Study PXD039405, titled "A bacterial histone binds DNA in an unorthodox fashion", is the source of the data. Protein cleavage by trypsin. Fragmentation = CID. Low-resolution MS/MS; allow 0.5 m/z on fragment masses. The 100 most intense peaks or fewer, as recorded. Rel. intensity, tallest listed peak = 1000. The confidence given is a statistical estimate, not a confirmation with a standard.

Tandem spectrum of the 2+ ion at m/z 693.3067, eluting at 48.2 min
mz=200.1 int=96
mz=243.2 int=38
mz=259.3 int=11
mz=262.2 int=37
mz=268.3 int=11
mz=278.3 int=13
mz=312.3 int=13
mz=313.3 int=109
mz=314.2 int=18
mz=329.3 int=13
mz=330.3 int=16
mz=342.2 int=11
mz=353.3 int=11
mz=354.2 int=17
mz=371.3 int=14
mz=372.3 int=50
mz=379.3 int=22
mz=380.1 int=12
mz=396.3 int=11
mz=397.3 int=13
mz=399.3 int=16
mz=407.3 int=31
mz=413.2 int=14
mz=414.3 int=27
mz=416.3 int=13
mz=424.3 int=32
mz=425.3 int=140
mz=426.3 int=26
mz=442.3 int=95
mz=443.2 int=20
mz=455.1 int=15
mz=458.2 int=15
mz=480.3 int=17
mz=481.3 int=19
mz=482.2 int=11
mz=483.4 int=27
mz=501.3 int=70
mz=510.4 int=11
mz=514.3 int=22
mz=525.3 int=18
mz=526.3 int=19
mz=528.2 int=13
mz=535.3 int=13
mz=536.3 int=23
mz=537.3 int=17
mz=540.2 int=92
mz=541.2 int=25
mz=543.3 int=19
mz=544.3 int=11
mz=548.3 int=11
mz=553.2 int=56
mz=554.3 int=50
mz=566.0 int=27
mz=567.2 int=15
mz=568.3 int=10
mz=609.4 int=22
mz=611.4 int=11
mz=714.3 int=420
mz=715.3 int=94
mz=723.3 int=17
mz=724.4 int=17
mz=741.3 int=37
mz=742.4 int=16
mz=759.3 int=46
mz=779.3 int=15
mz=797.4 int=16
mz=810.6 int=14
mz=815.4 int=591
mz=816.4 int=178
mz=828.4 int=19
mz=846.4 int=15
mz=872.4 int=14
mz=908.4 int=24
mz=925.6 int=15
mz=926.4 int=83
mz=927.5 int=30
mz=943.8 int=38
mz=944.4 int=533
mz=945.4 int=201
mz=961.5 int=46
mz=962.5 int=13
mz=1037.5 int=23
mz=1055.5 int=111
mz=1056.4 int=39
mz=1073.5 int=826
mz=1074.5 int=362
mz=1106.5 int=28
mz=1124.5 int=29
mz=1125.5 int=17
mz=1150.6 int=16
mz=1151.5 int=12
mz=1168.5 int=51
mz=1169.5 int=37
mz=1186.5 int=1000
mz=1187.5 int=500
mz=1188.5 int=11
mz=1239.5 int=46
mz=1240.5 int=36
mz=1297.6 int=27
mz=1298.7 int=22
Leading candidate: AQIEETSSDYDK
Reliability: 99%
Elemental formula: C57H88N14O26; Theoretical neutral mass: 1384.5994 Da; Precursor error: -0.4 ppm; Bonds covered: 10 of 11; Measured neutral mass: 1384.599 Da
Marked peaks:
200.1 → b2
262.2 → y2
313.3 → b3
407.3 → y3-H2O
414.3 → a4
424.3 → b4-H2O
425.3 → y3 or b4-NH3
442.3 → b4
443.2 → b4 M+1
540.2 → y4
541.2 → y4 M+1
553.2 → b5-H2O
609.4 → y5-H2O
714.3 → y6
715.3 → y6 M+1
741.3 → b7-H2O
759.3 → b7
815.4 → y7
816.4 → y7 M+1
926.4 → y8-H2O
944.4 → y8
945.4 → y8 M+1
961.5 → b9
962.5 → b9 M+1
1055.5 → y9-H2O
1073.5 → y9
1074.5 → y9 M+1
1106.5 → b10-H2O
1124.5 → b10
1125.5 → b10 M+1
1168.5 → y10-H2O
1186.5 → y10
1187.5 → y10 M+1
1239.5 → b11
1240.5 → b11 M+1
1297.6 → y11-NH3
1298.7 → y11-NH3 M+1